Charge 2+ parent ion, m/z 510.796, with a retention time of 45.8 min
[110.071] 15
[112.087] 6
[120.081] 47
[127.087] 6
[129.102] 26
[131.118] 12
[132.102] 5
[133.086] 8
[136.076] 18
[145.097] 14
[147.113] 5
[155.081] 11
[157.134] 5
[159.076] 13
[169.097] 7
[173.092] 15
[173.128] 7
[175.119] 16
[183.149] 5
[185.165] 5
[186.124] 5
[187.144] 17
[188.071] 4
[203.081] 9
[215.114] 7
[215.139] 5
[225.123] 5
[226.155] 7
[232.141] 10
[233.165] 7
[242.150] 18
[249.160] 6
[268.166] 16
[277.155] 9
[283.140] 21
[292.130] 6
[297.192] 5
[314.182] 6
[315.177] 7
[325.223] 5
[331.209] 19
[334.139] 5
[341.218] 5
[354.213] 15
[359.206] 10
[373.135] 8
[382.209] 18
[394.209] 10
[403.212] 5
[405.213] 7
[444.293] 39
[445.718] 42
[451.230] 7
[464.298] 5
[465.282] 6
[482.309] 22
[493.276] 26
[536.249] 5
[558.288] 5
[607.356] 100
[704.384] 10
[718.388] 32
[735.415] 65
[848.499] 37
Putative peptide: ATLQYIVGR
Confidence: 99%
Chemical formula: C46H77N13O13
Calculated monoisotopic mass: 1019.5764 Da
Source protein: Prolyl endopeptidase (PREP, P48147)
Residues: 654-662
Peak labels:
[110.071] 15 "?"
[112.087] 6 "imm R-NH3"
[120.081] 47 "?"
[127.087] 6 "?"
[129.102] 26 "?"
[131.118] 12 "?"
[132.102] 5 "?"
[133.086] 8 "?"
[136.076] 18 "imm Y"
[145.097] 14 "a2"
[147.113] 5 "?"
[155.081] 11 "b2-H2O"
[157.134] 5 "?"
[159.076] 13 "?"
[169.097] 7 "?"
[173.092] 15 "b2"
[173.128] 7 "?"
[175.119] 16 "y1"
[183.149] 5 "?"
[185.165] 5 "?"
[186.124] 5 "?"
[187.144] 17 "int(TL-CO)"
[188.071] 4 "?"
[203.081] 9 "?"
[215.114] 7 "y2-NH3"
[215.139] 5 "int(TL)"
[225.123] 5 "?"
[226.155] 7 "?"
[232.141] 10 "y2"
[233.165] 7 "?"
[242.150] 18 "int(LQ)"
[249.160] 6 "int(YI-CO)"
[268.166] 16 "b3-H2O"
[277.155] 9 "int(YI)"
[283.140] 21 "?"
[292.130] 6 "int(QY)"
[297.192] 5 "?"
[314.182] 6 "y3-NH3"
[315.177] 7 "?"
[325.223] 5 "?"
[331.209] 19 "y3"
[334.139] 5 "?"
[341.218] 5 "?"
[354.213] 15 "?"
[359.206] 10 "?"
[373.135] 8 "?"
[382.209] 18 "?"
[394.209] 10 "?"
[403.212] 5 "?"
[405.213] 7 "int(LQY)"
[444.293] 39 "y4"
[445.718] 42 "?"
[451.230] 7 "?"
[464.298] 5 "?"
[465.282] 6 "?"
[482.309] 22 "?"
[493.276] 26 "?"
[536.249] 5 "?"
[558.288] 5 "?"
[607.356] 100 "y5"
[704.384] 10 "?"
[718.388] 32 "y6-NH3"
[735.415] 65 "y6"
[848.499] 37 "y7"

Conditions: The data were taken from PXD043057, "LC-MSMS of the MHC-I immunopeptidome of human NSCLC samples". Taxon: Homo sapiens. Recorded for this sample: material: lung tumor tissue; clinical group: non-small cell lung carcinoma; extract: MHC class I immunoprecipitation (W6/32), eluted peptides. No protease was added before measurement. What were the spectra measured on? orbitrap.